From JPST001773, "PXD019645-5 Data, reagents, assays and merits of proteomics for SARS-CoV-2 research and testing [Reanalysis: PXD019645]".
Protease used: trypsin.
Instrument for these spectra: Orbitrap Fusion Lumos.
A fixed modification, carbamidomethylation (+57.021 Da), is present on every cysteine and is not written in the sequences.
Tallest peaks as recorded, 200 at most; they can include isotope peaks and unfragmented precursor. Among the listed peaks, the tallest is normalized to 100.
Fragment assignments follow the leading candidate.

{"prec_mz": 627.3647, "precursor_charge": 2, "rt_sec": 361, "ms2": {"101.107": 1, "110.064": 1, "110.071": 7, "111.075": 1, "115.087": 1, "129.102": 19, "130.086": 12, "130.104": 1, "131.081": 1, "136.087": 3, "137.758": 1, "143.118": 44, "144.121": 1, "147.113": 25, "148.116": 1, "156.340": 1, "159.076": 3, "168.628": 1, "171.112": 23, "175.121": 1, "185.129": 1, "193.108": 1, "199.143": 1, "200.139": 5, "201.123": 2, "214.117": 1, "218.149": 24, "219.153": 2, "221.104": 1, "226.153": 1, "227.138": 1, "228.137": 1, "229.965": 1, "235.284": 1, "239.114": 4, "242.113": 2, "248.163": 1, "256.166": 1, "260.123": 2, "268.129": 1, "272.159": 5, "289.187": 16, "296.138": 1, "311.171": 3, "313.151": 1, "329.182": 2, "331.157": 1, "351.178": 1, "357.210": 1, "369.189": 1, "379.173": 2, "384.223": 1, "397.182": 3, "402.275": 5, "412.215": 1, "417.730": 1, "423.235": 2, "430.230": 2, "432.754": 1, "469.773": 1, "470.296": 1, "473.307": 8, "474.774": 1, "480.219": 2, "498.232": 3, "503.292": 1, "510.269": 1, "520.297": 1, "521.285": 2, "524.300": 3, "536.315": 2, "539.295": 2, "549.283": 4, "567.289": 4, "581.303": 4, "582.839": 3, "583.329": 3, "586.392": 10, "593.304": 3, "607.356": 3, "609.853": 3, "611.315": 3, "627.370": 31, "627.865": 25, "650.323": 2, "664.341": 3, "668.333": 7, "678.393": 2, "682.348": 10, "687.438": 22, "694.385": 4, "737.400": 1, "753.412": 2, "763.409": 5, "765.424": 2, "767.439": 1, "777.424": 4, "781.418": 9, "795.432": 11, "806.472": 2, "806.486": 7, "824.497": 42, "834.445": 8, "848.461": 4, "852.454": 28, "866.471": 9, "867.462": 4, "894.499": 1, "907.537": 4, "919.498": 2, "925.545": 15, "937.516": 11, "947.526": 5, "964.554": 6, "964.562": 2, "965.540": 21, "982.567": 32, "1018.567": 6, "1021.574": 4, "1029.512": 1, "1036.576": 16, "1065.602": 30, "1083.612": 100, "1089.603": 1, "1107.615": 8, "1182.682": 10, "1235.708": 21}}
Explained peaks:
147.11 → y1+
218.15 → y2+
289.19 → y3+
473.31 → y5+
586.39 → y6+
687.44 → y7+
824.50 → y8+
925.55 → y9+
982.57 → y10+
1083.61 → y11+
1182.68 → y12+
171.11 → b2+
272.16 → b3+
329.18 → b4+
430.23 → b5+
567.29 → b6+
668.33 → b7+
781.42 → b8+
852.45 → b9+
965.54 → b10+
1036.58 → b11+
1107.62 → b12+
129.10 → y1-H2O+
130.09 → y1-NH3+
200.14 → y2-H2O+
201.12 → y2-NH3+
806.49 → y8-H2O+
907.54 → y9-H2O+
964.55 → y10-H2O+
1065.60 → y11-H2O+
582.84 → y12-H2O++
583.33 → y12-NH3++
311.17 → b4-H2O+
412.22 → b5-H2O+
650.32 → b7-H2O+
763.41 → b8-H2O+
834.45 → b9-H2O+
417.73 → b9-H2O++
947.53 → b10-H2O+
1018.57 → b11-H2O+
1089.60 → b12-H2O+
143.12 → a2+
539.30 → a6+
131.08 → int. TG-CO
159.08 → int. TG
185.13 → int. LA
221.10 → int. TH-H2O
239.11 → int. TH
242.11 → int. TGT-H2O
256.17 → int. ALA
260.12 → int. TGT
397.18 → int. TGTH
423.24 → int. HTLA
101.11 → imm. K
110.07 → imm. H
111.08 → imm. H iso1
130.10 → y1-H2O+ iso1
144.12 → a2+ iso1
148.12 → y1+ iso1
219.15 → y2+ iso1
Best match: AVTGTHTLALAAK
Certainty: 99%
Monoisotopic mass: 1252.7139 Da
Error: +0.7 ppm
Explained intensity: 73%
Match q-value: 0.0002
Stretches of unproven order: none